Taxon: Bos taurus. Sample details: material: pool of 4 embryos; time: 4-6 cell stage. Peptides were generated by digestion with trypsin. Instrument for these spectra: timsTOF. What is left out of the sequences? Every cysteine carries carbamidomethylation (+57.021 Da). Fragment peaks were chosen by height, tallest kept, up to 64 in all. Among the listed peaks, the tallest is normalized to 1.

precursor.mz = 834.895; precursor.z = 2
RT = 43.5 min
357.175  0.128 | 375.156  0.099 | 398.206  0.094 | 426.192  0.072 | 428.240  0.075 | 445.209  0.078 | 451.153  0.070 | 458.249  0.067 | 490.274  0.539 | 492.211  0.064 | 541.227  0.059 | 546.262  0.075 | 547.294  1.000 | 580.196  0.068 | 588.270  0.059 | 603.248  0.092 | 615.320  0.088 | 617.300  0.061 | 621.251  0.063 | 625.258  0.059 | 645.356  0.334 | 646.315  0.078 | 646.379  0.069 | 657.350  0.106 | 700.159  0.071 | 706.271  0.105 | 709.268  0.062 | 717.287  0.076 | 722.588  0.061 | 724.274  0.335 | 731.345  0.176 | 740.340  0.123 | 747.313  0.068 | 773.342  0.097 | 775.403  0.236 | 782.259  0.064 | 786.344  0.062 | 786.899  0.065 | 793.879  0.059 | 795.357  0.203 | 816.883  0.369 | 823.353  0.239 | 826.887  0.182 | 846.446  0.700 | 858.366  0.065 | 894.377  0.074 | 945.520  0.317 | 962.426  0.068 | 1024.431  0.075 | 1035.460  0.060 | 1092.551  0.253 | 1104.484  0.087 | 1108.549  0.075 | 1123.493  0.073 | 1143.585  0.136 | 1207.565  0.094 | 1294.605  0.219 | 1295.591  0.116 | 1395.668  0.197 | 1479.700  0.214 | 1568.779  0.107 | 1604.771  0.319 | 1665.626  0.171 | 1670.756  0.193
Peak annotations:
490.274 → y4
547.294 → y5 +G
646.379 → y6 +V
775.403 → y7 +E
846.446 → y8 +A
945.520 → y9 +V
1092.551 → y10 +M(ox)
1207.565 → y11 +D
1294.605 → y12 +S
1395.668 → y13 +T
724.274 → b7
823.353 → b8 +V
894.377 → b9 +A
1479.700 → y14-NH3
740.340 → y14-NH3^2
357.175 → b4-H2O
706.271 → b7-H2O
1104.484 → b11-H2O
795.357 → a8
Candidate: ATTTSDM(ox)VAEVGPAFR (99%)
Mods: oxidation on M7 | Calculated mass: 1667.7825 Da | Explained intensity: 53% | Bonds covered: 10 of 15 | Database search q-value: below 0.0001 | Protein match: ATP-dependent (S)-NAD(P)H-hydrate dehydratase (NAXD, E1BNQ4) | Location: 309-324 | Organism: Bos taurus | Measured neutral mass: 1667.775 Da